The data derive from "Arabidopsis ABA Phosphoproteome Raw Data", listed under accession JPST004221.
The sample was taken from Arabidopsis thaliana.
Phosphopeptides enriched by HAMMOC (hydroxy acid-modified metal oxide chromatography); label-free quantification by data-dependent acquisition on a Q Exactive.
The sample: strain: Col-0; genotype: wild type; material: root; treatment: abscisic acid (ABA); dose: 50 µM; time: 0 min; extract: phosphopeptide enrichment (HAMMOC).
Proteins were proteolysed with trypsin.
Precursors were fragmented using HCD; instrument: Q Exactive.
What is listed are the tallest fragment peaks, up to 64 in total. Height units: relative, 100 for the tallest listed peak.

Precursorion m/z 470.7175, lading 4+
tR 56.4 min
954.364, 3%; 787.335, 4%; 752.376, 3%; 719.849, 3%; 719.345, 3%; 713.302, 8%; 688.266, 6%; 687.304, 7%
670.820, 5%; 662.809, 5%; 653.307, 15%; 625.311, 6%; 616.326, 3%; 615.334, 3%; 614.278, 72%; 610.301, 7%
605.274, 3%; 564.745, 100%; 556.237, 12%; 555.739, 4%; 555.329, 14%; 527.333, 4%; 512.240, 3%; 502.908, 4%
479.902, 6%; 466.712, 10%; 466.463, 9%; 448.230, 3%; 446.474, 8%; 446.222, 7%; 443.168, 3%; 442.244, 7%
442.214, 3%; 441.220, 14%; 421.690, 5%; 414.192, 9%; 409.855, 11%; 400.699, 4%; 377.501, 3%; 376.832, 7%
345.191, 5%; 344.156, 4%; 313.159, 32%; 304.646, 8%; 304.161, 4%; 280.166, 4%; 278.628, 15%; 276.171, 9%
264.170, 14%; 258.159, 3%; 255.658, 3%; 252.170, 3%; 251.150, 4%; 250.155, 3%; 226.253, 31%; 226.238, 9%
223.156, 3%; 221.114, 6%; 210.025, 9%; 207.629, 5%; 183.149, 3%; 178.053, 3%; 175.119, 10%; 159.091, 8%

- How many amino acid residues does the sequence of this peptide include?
  The peptide has 14 residues.

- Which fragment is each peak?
  175.119  y1 +R
304.161  y2 +E
441.220  y3 +H
221.114  y3++
278.628  y4++ +D
414.192  y6++ +RD
564.745  y8++ +WD
376.832  y8+++
614.278  y9++ +V
409.855  y9+++
670.820  y10++ +I
719.345  y11++ +P
479.902  y11+++
276.171  b2 +KF
443.168  b3 +S(ph)
653.307  b5 +PI
752.376  b6 +V
662.809  b10++
555.739  y8-H2O++
605.274  y9-H2O++
258.159  b2-H2O
345.191  b3-H3PO4
442.244  b4-H3PO4
555.329  b5-H3PO4
625.311  a5
446.222  p-H3PO4++++
466.463  p-NH3++++
159.091  Imm-W
446.474  p-H3PO4++++ M+1
466.712  p-NH3++++ M+1
719.849  y11++ M+1

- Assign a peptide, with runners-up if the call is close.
  - KFS(ph)PIVWDRDDHER (confident)

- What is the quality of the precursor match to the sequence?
  Expected m/z 470.7176; deviation -0.3 ppm.

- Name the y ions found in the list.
  y1, y2, y3, y4, y6, y8, y9, y10 and y11.